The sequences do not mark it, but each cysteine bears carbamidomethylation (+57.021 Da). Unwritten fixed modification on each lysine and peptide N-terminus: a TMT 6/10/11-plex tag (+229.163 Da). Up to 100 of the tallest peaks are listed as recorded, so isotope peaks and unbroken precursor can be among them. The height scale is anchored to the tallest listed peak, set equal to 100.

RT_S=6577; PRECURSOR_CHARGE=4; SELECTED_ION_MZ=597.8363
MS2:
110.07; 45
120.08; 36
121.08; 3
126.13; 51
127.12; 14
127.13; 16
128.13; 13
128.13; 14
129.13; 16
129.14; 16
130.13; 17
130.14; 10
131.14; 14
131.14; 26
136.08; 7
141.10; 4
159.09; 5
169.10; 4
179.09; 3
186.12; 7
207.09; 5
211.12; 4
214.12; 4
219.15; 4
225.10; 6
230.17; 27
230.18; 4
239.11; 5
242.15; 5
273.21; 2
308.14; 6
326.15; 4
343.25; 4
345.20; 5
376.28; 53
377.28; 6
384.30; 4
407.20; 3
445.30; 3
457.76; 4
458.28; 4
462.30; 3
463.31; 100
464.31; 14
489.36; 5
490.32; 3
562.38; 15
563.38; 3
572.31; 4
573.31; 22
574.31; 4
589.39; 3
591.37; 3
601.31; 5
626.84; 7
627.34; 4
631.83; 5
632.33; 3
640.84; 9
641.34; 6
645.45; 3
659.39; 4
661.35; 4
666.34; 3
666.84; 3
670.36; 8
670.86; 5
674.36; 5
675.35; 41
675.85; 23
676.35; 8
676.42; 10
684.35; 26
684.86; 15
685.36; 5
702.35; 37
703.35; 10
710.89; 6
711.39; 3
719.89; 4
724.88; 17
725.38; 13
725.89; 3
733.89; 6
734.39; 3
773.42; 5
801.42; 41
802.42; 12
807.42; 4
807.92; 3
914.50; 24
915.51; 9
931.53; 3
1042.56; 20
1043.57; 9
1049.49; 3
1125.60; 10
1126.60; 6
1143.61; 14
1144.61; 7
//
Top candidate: DLDEVLQTHSVFVNVSK [99%]
PTMs: only the fixed ones
Molecular formula: C101[13C]8H176N24[15N]2O33
Theoretical neutral mass: 2387.3102 Da
Precursor mass error: +2.5 ppm
Matched intensity: 89%
Matched peaks:
* 376.28 = y1
* 463.31 = y2
* 562.38 = y3
* 676.42 = y4
* 345.20 = b1
* 458.28 = b2
* 573.31 = b3
* 702.35 = b4
* 801.42 = b5
* 914.50 = b6
* 1042.56 = b7
* 1143.61 = b8
* 640.84 = b9^2+
* 684.35 = b10^2+
* 733.89 = b11^2+
* 807.42 = b12^2+
* 445.30 = y2-18
* 659.39 = y4-17
* 1125.60 = b8-18
* 631.83 = b9-18^2+
* 675.35 = b10-18^2+
* 724.88 = b11-18^2+
* 674.36 = a4
* 773.42 = a5
* 186.12 = internal VN-28
* 207.09 = internal HS-18
* 211.12 = internal TH-28
* 214.12 = internal VN
* 225.10 = internal HS
* 239.11 = internal TH
* 242.15 = internal LQ
* 308.14 = internal THS-18
* 326.15 = internal THS
* 110.07 = imm(H)
* 120.08 = imm(F)
* 230.17 = tag ion
* 126.13 = reporter
* 127.12 = reporter
* 127.13 = reporter
* 128.13 = reporter
* 128.13 = reporter
* 129.13 = reporter
* 129.14 = reporter
* 130.13 = reporter
* 130.14 = reporter
* 131.14 = reporter
* 131.14 = reporter
* 121.08 = imm(F) 13C
* 377.28 = y1 13C
* 464.31 = y2 13C
* 563.38 = y3 13C
* 574.31 = b3 13C
* 632.33 = b9-18^2+ 13C
* 641.34 = b9^2+ 13C
* 675.85 = b10-18^2+ 13C
* 676.35 = b10-18^2+ 13C2
* 684.86 = b10^2+ 13C
* 685.36 = b10^2+ 13C2
* 703.35 = b4 13C
* 725.38 = b11-18^2+ 13C
* 725.89 = b11-18^2+ 13C2
* 734.39 = b11^2+ 13C
* 802.42 = b5 13C
* 807.92 = b12^2+ 13C
* 915.51 = b6 13C
* 1043.57 = b7 13C
* 1126.60 = b8-18 13C
* 1144.61 = b8 13C

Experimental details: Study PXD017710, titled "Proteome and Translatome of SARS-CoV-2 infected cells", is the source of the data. Taxon: Homo sapiens. Sample details: run type: fraction series; material: cells; fraction: 5. The peptides come from proteins digested with trypsin. MS/MS on Q Exactive HF, fragmentation by HCD.